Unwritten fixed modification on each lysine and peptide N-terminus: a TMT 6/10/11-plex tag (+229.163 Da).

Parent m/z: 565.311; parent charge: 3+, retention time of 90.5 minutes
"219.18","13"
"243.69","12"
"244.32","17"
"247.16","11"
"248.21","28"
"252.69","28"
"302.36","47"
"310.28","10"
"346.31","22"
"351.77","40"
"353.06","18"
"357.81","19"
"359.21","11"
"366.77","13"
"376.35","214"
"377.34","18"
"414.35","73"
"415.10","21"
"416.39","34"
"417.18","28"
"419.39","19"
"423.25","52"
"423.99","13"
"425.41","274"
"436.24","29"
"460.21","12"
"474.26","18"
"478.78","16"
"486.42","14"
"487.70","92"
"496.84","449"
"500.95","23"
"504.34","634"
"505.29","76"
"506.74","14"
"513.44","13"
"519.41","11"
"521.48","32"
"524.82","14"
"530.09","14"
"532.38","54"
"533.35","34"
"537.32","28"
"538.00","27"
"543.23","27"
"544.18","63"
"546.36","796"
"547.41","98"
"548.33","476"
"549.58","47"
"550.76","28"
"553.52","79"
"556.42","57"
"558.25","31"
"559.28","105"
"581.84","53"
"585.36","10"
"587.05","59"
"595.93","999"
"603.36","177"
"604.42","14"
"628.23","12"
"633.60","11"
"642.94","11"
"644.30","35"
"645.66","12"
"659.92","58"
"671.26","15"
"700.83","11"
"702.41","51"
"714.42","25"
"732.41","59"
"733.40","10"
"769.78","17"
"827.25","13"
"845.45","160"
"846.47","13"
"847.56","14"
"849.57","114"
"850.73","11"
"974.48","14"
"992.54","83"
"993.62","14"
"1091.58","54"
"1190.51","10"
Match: DDGNTIM(ox)VVQK
Estimated probability: 99%
PTMs: oxidation on M7
Chemical formula: C66[13C]8H126N16[15N]2O24S
Matched intensity: 73%
Cleavages seen: 7 of 10
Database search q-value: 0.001
Observed mass: 1692.911 Da
Fragment matches: 252.69 y2^2+; 302.36 y3^2+; 351.77 y4^2+; 376.35 y1; 377.34 y1 isotope; 414.35 b6-H2O^2+; 423.25 b6^2+; 425.41 y5^2+; 487.70 b7-H2O^2+; 496.84 b7^2+; 504.34 y2; 505.29 y2 isotope; 532.38 y7^2+; 537.32 b8-H2O^2+; 546.36 b8^2+; 559.28 precursor-H2O^3+; 595.93 b9^2+; 603.36 y3 or a4; 659.92 b10^2+; 702.41 y4; 714.42 b5-H2O; 732.41 b5; 733.40 b5 isotope; 845.45 b6; 846.47 b6 isotope; 849.57 y5; 850.73 y5 isotope; 992.54 b7; 993.62 b7 isotope; 1091.58 b8

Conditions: The enzyme used for digestion was trypsin. Fragmentation: CID; instrument: Orbitrap Fusion Lumos. Fragment tolerance: 0.5 m/z.